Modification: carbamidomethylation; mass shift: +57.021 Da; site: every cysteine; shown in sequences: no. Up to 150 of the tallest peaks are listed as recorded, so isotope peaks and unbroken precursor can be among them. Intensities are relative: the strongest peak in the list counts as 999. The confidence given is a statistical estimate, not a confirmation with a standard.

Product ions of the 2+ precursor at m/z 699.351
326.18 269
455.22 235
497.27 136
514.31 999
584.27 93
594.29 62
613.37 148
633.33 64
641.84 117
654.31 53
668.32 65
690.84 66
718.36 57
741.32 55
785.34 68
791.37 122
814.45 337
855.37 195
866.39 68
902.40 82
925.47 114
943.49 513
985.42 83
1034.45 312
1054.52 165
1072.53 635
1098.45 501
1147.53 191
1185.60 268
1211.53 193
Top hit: DPLEENSVPNGVK (high)
Theoretical neutral mass: 1396.6834 Da
Matched intensity: 69%
Bonds covered: 7 of 12
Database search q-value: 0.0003
Measured neutral mass: 1396.687 Da
Order not shown by the fragments: N6-S7, P9-K13
Assignments: [(326.18, "b(3)"), (455.22, "b(4)"), (497.27, "y(5)-NH3"), (514.31, "y(5)"), (584.27, "b(5)"), (613.37, "y(6)"), (633.33, "y(12)-NH3 2+"), (641.84, "y(12) 2+"), (690.84, "precursor-NH3 2+"), (785.34, "b(7)"), (814.45, "y(8)"), (866.39, "b(8)-H2O"), (925.47, "y(9)-H2O"), (943.49, "y(9)"), (1054.52, "y(10)-H2O"), (1072.53, "y(10)"), (1185.60, "y(11)")]

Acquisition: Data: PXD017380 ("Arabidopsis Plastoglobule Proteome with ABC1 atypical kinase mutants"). Species sampled: Arabidopsis thaliana. Sample conditions: strain: Col-0; time: 2.5 weeks growth; medium: soil, 16 hour photoperiod. Digested with trypsin. MS instrument: Q Exactive.